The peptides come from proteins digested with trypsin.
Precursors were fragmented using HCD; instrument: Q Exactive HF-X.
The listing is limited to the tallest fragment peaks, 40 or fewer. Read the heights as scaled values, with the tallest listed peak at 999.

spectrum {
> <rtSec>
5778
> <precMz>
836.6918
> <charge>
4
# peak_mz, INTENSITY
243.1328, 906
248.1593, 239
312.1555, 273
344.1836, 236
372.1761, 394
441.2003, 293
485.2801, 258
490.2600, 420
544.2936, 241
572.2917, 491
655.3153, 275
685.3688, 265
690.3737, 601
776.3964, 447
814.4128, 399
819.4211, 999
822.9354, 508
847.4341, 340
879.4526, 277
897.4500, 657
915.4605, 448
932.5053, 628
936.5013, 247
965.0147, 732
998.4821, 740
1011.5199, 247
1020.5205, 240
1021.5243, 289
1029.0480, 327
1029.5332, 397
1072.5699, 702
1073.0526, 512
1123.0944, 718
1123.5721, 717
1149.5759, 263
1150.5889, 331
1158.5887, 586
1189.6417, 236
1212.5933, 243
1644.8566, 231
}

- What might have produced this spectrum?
  LEESLLETLATSQGNILENKDLIESLNQTK, probability 99%

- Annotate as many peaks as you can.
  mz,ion
819.42,y7
243.13,b2
965.01,y17++
1123.09,y20++
1072.57,y19++
897.45,b8-H2O
932.51,y8
690.37,y6
1158.59,y21++
822.94,y14++
572.29,b5
915.46,b8
490.26,y4
814.41,b7
372.18,b3
1029.05,y18++
441.20,b4-H2O
685.37,b6
936.50,y16++
544.29,a5
1020.52,y18-NH3++
248.16,y2
344.18,a3
1644.86,y14

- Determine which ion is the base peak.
  m/z 819.4211 = y7; the last 7 residues (ESLNQTK), charge 1+.

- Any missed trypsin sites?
  1 altogether: after K20.

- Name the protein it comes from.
  Cytoplasmic dynein 2 heavy chain 1 (DYNC2H1, Q8NCM8), residues 3436 to 3465.

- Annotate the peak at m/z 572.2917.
  m/z 572.2917 is identified as b5, representing the first 5 residues (LEESL), charge 1+.